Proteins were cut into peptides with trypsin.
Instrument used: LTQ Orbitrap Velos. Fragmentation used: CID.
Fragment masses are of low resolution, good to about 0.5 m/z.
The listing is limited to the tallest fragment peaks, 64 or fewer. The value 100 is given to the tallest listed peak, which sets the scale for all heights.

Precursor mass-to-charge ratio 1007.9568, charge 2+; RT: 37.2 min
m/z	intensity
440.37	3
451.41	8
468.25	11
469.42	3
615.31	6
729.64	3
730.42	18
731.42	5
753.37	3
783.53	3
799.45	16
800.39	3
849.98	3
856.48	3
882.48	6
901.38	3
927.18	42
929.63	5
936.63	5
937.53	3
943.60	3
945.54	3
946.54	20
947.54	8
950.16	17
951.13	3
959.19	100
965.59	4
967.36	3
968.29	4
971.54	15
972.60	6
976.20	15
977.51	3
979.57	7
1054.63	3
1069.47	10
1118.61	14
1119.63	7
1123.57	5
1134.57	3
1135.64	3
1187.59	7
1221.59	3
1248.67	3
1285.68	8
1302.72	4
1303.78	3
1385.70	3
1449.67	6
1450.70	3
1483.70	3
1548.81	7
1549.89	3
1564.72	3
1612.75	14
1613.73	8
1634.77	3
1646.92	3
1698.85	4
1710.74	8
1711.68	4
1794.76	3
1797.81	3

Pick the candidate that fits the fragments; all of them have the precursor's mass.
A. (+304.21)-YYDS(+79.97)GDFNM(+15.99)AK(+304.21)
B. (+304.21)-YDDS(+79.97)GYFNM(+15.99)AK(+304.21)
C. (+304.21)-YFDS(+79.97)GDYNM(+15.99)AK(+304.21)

Option: C; peptide: (+304.21)-YFDS(+79.97)GDYNM(+15.99)AK(+304.21). Series b and y, matched ions: 4 for A, 4 for B and 10 for C.

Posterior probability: 98%
What each peak is: 440.37: a1 | 451.41: y1 | 468.25: b1 | 469.42: b1 13C | 615.31: b2 | 730.42: b3 | 731.42: b3 13C | 783.53: y4 | 799.45: b4-H3PO4 | 800.39: b4-H3PO4 13C | 856.48: b5-H3PO4 | 946.54: y5 | 947.54: y5 13C | 959.19: p-H3PO4++ | 971.54: b6-H3PO4 | 972.60: b6-H3PO4 13C | 1069.47: b6 | 1118.61: y7 | 1119.63: y7 13C | 1134.57: b7-H3PO4 | 1187.59: y8-H3PO4 | 1248.67: b8-H3PO4 | 1285.68: y8 | 1302.72: y9-H3PO4 | 1303.78: y9-H3PO4 13C | 1449.67: y10-H3PO4 | 1450.70: y10-H3PO4 13C | 1564.72: b10